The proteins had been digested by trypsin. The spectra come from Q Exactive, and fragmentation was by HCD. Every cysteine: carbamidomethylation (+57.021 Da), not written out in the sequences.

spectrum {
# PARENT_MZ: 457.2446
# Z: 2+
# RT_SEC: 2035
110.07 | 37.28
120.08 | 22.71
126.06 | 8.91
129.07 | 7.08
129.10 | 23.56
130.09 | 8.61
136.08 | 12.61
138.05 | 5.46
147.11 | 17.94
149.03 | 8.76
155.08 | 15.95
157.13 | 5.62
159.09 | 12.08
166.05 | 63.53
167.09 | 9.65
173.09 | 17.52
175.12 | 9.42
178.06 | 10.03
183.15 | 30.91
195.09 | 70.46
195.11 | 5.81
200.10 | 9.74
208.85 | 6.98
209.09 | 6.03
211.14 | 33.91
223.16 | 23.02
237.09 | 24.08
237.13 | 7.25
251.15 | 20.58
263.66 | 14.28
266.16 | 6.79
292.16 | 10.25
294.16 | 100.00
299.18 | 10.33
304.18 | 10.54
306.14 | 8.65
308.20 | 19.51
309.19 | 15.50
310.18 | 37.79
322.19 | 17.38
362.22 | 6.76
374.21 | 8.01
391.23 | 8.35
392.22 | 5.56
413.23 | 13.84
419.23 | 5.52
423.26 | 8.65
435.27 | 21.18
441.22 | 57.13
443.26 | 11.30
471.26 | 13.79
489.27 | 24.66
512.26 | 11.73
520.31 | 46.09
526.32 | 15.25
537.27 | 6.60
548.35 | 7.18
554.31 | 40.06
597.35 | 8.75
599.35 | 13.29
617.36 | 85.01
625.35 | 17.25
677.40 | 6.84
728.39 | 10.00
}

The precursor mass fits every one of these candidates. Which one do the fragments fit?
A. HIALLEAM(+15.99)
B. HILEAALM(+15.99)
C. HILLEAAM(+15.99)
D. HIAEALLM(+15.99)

Candidate A: HIALLEAM(+15.99).

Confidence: very strong, 99%
Annotation: {"166.05": "y1", "110.07": "imm. H", "237.09": "y2", "223.16": "a2", "435.27": "b4", "251.15": "b2", "173.09": "y2-CH4SO", "322.19": "b3", "304.18": "b3-H2O", "548.35": "b5", "677.40": "b6"}